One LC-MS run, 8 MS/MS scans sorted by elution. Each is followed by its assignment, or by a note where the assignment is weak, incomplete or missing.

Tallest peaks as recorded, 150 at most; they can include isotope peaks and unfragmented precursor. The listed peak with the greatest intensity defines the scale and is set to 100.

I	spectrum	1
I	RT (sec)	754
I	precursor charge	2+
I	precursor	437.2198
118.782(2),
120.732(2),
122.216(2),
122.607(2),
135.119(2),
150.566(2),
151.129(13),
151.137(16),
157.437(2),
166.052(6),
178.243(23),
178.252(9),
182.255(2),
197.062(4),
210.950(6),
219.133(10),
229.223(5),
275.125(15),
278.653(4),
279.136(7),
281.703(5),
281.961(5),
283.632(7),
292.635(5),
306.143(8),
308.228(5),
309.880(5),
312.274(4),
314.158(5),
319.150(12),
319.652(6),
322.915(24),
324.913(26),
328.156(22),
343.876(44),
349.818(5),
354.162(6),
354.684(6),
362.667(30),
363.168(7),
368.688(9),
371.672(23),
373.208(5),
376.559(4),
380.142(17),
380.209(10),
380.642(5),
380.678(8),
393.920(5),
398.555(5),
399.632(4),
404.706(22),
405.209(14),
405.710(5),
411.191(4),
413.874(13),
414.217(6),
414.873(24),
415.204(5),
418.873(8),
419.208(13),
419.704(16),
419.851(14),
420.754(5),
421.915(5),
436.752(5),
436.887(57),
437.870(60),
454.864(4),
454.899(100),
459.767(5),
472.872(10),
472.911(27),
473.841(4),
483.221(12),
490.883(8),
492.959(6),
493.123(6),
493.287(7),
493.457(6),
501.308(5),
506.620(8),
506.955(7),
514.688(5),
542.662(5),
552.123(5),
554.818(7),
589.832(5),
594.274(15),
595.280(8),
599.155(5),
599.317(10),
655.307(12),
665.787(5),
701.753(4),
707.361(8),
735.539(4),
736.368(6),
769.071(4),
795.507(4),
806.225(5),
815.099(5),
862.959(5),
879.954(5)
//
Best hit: HHAHTASL (confidence 99%)
Precursor mass error: -0.3 ppm; Cleavages seen: 6 of 7; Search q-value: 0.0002; Residues the ladder does not order: A3-H4
Ions assigned: y2 219.133; y6 599.317; y7 736.368; y7++ 368.688; b2 275.125; b4 483.221; b5++ 292.635; b6 655.307; b6++ 328.156; b7++ 371.672; y4-H2O 373.208; b5-H2O++ 283.632; b6-H2O++ 319.150; b7-H2O++ 362.667; b6-H2O++ iso1 319.652; b7-H2O++ iso1 363.168

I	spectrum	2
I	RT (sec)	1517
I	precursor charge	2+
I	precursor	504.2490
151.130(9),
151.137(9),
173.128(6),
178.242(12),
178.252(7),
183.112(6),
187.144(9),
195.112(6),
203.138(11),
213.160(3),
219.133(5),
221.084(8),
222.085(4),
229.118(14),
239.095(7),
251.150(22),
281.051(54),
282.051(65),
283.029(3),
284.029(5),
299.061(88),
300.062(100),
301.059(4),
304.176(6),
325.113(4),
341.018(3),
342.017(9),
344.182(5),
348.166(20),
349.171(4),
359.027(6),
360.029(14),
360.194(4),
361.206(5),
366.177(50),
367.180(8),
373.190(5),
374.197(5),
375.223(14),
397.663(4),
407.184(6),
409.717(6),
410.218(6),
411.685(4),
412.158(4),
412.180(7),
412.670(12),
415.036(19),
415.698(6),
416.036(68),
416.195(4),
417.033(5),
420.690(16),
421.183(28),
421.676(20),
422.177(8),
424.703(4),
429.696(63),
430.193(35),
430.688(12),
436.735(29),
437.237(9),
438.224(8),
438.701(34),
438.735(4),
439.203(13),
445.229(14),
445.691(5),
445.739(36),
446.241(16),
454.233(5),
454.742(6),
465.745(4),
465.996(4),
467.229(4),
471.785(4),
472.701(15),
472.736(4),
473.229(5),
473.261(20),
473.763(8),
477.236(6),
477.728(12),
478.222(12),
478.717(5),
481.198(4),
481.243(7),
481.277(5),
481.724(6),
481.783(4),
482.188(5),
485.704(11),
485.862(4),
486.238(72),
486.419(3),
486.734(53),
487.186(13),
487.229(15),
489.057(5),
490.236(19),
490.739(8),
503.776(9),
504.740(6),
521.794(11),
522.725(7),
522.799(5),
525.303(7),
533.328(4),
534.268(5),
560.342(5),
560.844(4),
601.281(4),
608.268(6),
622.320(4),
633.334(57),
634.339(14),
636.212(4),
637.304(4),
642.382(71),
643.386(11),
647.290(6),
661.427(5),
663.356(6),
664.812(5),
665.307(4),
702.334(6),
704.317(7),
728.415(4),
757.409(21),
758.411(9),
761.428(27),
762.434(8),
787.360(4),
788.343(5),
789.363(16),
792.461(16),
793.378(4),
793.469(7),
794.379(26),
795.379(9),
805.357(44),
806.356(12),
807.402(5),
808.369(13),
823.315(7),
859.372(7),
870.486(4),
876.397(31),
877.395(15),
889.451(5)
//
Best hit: FRDNNGTAL (confidence 90%)
Precursor mass error: +0.2 ppm; Cleavages seen: 5 of 8; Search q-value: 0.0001; Residues the ladder does not order: F1-R2, D3-N5
Ions assigned: y2 203.138; y4 361.206; b2 304.176; b5 647.290; b6 704.317; b7 805.357; b8 876.397; b8++ 438.701; b8-NH3 859.372; b8-H2O++ 429.696; b8-H2O++ iso1 430.193; b8++ iso1 439.203; b7 iso1 806.356; b8 iso1 877.395
Apparently also in the isolation window: HLDPAVKEV, 2+, precursor 504.28. Ions: b2 251.150; b3 366.177; y3 375.223; b5 534.268; b6 633.334; y6 642.382; y7 757.409; b7 761.428; y8 870.486

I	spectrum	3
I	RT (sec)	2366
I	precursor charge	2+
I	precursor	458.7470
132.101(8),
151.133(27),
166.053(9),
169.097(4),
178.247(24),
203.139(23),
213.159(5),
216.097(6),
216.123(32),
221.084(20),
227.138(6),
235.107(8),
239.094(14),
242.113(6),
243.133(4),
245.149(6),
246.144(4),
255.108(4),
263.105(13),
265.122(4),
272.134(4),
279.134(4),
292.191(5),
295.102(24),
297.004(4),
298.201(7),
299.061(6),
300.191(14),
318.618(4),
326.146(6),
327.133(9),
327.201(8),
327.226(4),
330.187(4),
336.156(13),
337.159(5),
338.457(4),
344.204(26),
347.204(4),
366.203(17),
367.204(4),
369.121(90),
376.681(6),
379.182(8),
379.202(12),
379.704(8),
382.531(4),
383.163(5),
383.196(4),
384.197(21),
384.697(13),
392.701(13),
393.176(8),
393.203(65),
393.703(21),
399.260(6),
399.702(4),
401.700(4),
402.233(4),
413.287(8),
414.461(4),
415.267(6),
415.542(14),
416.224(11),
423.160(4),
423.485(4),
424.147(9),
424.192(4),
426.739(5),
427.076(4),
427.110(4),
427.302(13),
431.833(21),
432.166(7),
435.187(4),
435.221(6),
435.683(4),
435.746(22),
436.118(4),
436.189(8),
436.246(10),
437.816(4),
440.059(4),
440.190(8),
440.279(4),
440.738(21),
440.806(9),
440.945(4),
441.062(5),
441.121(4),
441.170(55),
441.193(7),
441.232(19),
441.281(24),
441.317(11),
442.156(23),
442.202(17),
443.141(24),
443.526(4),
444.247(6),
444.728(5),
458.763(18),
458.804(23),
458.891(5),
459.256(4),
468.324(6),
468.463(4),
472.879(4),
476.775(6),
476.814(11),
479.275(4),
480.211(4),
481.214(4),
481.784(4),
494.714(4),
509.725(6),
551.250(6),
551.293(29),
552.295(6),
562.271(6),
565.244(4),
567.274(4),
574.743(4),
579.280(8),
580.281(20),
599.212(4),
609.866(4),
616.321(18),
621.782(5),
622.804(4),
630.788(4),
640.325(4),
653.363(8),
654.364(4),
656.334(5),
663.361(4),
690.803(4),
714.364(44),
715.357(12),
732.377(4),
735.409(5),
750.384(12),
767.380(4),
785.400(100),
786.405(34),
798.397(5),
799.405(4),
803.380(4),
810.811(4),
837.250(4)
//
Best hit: VLHNSYAL (confidence 80%); alternatively something unlisted (confidence 20%)
Ions assigned: y1 132.101; y2 203.139; y3 366.203; y5 567.274; b2 213.159; b5 551.293; b6 714.364; b7 785.400; b7++ 393.203; y4-H2O 435.221; b7-H2O 767.380; b7-H2O++ 384.197; y3 iso1 367.204; b7-H2O++ iso1 384.697; b7++ iso1 393.703; b5 iso1 552.295; b7 iso1 786.405

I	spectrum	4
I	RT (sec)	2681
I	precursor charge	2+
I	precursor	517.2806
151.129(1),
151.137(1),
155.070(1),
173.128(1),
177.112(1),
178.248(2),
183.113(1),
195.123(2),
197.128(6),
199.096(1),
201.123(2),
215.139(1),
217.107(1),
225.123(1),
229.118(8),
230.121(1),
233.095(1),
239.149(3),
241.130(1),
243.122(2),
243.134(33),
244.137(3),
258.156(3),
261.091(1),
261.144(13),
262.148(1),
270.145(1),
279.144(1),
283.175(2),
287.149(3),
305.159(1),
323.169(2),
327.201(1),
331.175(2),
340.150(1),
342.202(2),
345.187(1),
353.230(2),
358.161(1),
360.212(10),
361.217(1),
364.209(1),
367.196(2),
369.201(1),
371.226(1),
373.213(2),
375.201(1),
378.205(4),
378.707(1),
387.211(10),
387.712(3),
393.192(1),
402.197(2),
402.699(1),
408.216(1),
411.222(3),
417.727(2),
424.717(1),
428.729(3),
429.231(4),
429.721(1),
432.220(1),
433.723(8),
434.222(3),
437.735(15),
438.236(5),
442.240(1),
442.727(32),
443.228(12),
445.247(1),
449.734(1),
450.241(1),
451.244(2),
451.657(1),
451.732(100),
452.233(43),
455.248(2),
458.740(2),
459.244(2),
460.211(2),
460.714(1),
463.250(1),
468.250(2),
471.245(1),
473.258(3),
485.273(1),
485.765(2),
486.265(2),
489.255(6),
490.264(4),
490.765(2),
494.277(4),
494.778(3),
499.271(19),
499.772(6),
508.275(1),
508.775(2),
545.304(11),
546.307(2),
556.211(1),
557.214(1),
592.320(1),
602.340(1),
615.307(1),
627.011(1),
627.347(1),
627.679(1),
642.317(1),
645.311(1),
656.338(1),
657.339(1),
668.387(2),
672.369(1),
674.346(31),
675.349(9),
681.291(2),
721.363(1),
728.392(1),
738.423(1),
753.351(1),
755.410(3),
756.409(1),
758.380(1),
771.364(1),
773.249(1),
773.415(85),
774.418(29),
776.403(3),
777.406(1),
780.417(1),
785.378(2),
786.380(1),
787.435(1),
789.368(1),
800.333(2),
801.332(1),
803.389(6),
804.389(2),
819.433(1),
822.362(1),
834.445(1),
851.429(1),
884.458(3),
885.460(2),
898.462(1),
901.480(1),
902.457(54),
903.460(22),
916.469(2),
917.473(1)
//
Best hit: TRSSLEVEL (confidence 99%)
Precursor mass error: +1.5 ppm; Cleavages seen: 7 of 8; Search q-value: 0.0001; Residues the ladder does not order: T1-R2
Ions assigned: y2 261.144; y3 360.212; y4 489.255; y5 602.340; y7 776.403; b2 258.156; b3 345.187; b4 432.220; b5 545.304; b6 674.346; b7 773.415; b7++ 387.211; b8 902.457; b8++ 451.732; y2-H2O 243.134; y3-H2O 342.202; y4-H2O 471.245; b2-NH3 241.130; b6-H2O 656.338; b7-H2O 755.410; b7-H2O++ 378.205; b8-H2O++ 442.727; precursor-H2O++ 508.275; int SL-CO 173.128; int SL-H2O 183.113; int SL 201.123; int EV 229.118; int RSS 331.175; int EVE-H2O 340.150; int EVE 358.161; int SLEV 429.231; int EV iso1 230.121; y2-H2O iso1 244.137; y2 iso1 262.148; y3 iso1 361.217; b7-H2O++ iso1 378.707; b7++ iso1 387.712; b8-H2O++ iso1 443.228; b8++ iso1 452.233; b5 iso1 546.307; b6-H2O iso1 657.339; b6 iso1 675.349; b7-H2O iso1 756.409; b7 iso1 774.418; y7 iso1 777.406; b8 iso1 903.460

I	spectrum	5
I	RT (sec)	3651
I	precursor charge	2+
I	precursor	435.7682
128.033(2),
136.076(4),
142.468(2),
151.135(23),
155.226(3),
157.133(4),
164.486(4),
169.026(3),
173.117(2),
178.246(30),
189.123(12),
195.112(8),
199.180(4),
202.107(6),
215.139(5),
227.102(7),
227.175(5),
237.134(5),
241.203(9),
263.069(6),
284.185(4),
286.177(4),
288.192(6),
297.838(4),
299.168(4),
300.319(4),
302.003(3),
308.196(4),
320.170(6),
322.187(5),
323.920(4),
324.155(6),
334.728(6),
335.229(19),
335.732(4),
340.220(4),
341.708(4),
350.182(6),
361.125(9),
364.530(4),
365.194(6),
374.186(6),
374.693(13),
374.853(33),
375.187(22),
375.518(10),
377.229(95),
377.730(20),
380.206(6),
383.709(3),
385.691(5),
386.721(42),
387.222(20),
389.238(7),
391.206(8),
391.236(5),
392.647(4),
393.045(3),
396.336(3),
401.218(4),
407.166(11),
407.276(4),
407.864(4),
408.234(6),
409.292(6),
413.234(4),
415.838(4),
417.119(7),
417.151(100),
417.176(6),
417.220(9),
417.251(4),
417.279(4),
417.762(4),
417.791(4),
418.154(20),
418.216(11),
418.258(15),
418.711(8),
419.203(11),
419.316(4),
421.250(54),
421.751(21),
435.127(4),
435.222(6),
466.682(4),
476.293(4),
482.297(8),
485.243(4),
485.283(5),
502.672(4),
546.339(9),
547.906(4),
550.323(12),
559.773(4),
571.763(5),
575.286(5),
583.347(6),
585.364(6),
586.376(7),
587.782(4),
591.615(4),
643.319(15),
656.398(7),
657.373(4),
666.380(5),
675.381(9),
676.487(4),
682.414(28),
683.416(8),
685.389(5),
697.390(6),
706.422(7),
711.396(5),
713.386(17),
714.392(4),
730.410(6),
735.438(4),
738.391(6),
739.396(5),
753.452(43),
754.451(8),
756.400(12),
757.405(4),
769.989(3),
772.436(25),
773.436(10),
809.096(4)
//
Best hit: TIAPVTVAV (confidence 90%)
Precursor mass error: -0.4 ppm; Cleavages seen: 6 of 8; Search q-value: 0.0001; Residues the ladder does not order: T1-I2, P4-V5
Ions assigned: y2 189.123; y3 288.192; y4 389.238; y6 585.364; y7 656.398; b2 215.139; b3 286.177; b5 482.297; b6 583.347; b7 682.414; b8 753.452; b8-H2O 735.438; b7 iso1 683.416; b8 iso1 754.451

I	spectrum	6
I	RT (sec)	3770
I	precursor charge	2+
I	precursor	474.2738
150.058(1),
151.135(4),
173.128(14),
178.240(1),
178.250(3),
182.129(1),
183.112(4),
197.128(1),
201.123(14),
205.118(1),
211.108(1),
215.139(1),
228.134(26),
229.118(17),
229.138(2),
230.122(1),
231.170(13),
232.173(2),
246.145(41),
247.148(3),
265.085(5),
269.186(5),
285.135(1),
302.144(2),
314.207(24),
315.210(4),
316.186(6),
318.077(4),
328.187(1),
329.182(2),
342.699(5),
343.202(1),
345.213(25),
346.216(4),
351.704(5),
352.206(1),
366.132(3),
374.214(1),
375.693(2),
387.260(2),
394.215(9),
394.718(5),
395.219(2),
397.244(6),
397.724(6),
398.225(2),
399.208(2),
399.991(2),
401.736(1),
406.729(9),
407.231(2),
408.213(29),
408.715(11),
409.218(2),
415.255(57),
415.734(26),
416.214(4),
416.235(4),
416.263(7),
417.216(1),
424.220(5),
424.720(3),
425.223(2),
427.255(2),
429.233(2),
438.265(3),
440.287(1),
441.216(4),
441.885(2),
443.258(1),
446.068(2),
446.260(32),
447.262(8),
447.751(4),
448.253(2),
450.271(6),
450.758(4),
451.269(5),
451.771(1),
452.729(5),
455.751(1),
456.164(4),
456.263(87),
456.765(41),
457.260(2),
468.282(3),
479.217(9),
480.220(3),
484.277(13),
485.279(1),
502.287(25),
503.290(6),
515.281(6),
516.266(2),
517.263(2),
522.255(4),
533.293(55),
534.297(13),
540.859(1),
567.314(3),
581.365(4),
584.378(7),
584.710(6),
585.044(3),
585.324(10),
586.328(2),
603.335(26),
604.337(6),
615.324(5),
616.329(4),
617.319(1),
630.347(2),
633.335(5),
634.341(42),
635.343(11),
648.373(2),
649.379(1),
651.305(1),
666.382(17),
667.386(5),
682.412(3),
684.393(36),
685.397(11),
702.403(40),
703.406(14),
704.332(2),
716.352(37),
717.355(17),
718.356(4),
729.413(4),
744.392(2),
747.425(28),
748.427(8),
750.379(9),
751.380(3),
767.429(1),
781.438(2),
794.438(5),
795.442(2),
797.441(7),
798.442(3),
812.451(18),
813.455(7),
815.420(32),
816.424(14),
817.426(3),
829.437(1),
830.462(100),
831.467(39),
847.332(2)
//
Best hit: SLLTSTVQV (confidence 99%)
Precursor mass error: -0.5 ppm; Cleavages seen: 7 of 8; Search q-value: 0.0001; Residues the ladder does not order: S1-L2
Ions assigned: y2 246.145; y3 345.213; y4 446.260; y5 533.293; y6 634.341; y7 747.425; b2 201.123; b3 314.207; b4 415.255; b5 502.287; b6 603.335; b7 702.403; b8 830.462; y2-H2O 228.134; y2-NH3 229.118; y3-NH3 328.187; y4-NH3 429.233; y5-H2O 515.281; y5-NH3 516.266; y6-NH3 617.319; y7-H2O 729.413; b2-H2O 183.112; b4-H2O 397.244; b5-H2O 484.277; b6-H2O 585.324; b7-H2O 684.393; b8-H2O 812.451; a2 173.128; a4 387.260; int LT-H2O 197.128; int LT 215.139; int TVQ 329.182; int STVQ 416.214; y2-H2O iso1 229.138; y2-NH3 iso1 230.122; y2 iso1 247.148; b3 iso1 315.210; y3 iso1 346.216; int STVQ iso1 417.216; y4 iso1 447.262; b5-H2O iso1 485.279; b5 iso1 503.290; y5 iso1 534.297; b6-H2O iso1 586.328; b6 iso1 604.337; y6 iso1 635.343; b7-H2O iso1 685.397; b7 iso1 703.406; y7 iso1 748.427; b8-H2O iso1 813.455; b8 iso1 831.467

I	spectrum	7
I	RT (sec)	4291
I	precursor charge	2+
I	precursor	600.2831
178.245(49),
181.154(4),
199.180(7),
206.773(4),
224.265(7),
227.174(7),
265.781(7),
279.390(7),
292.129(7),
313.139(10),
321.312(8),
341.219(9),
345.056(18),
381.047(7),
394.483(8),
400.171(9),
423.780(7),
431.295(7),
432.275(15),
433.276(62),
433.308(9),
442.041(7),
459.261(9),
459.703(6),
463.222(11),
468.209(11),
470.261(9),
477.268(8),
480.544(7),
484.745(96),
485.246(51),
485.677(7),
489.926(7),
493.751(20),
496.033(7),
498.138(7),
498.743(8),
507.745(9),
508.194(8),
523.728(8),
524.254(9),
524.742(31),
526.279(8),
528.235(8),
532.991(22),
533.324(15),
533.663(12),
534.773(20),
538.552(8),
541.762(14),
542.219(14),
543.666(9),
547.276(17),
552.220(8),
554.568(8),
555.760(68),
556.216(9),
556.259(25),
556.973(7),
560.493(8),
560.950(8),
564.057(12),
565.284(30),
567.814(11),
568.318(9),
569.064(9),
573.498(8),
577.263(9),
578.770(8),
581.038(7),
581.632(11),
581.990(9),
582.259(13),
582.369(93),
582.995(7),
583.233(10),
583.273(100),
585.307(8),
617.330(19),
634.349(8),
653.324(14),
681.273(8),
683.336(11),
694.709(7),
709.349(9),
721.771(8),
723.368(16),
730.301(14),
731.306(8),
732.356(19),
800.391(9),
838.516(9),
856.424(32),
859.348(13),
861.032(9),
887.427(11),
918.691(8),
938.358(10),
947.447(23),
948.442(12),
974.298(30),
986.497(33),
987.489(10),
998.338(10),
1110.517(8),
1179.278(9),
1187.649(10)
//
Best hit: NLIEFDTNYA (confidence 90%)
Precursor mass error: +0.9 ppm; Cleavages seen: 6 of 9; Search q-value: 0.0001; Residues the ladder does not order: N1-I3, T7-N8
Ions assigned: y4 468.209; y5 583.233; y6 730.301; y7 859.348; b3 341.219; b4 470.261; b5 617.330; b6 732.356; b8 947.447; b9 1110.517; y6 iso1 731.306

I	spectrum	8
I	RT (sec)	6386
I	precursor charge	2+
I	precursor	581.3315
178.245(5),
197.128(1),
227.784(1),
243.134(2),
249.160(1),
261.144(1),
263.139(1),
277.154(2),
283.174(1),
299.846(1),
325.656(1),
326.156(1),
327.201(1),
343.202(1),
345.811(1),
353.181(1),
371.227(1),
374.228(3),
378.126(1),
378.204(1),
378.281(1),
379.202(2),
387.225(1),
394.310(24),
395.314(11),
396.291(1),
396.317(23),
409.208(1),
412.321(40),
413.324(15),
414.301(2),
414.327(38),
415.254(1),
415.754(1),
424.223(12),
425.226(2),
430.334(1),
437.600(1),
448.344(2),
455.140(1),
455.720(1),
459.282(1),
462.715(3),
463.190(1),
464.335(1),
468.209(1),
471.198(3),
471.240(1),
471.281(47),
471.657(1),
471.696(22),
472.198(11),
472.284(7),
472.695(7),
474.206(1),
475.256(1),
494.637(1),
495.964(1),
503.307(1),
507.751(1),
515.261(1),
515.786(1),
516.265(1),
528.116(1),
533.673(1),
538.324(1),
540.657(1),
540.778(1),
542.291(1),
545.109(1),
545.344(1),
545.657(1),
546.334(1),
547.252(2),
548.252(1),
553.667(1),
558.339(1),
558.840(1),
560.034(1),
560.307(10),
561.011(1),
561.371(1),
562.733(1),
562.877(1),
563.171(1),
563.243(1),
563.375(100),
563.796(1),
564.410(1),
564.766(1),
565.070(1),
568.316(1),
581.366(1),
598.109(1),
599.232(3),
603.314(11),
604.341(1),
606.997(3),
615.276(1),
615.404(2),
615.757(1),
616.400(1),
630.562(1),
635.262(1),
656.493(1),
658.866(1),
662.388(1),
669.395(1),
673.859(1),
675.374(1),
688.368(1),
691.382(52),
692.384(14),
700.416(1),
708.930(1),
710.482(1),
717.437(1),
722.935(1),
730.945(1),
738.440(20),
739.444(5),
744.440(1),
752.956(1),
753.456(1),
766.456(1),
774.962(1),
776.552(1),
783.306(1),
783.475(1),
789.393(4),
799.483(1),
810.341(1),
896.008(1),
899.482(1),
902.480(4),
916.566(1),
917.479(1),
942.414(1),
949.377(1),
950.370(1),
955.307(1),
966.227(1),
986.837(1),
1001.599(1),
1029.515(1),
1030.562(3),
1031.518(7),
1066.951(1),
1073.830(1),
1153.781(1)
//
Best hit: YLFPGIPELL (confidence 99%)
Precursor mass error: +0.3 ppm; Cleavages seen: 6 of 9; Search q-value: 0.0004; Residues the ladder does not order: Y1-L2, P4-I6
Ions assigned: y3 374.228; y4 471.281; y7 738.440; b2 277.154; b3 424.223; b6 691.382; b8 917.479; b9 1030.562; a2 249.160; b3 iso1 425.226; b6 iso1 692.384; y7 iso1 739.444

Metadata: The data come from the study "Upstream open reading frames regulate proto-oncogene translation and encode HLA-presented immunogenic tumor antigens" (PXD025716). The biological source of the sample is Homo sapiens. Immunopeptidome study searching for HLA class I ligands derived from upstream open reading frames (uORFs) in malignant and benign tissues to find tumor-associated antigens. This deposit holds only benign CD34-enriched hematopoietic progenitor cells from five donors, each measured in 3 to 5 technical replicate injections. The sample: material: CD34-enriched hematopoietic progenitor cells from mobilized blood; clinical group: benign (no hematological malignancy); extract: HLA class I peptides (W6/32 immunoaffinity); method: nano-LC-MS/MS, Orbitrap Fusion Lumos, CID, positive. The samples were not digested with a protease. Fragmentation | CID.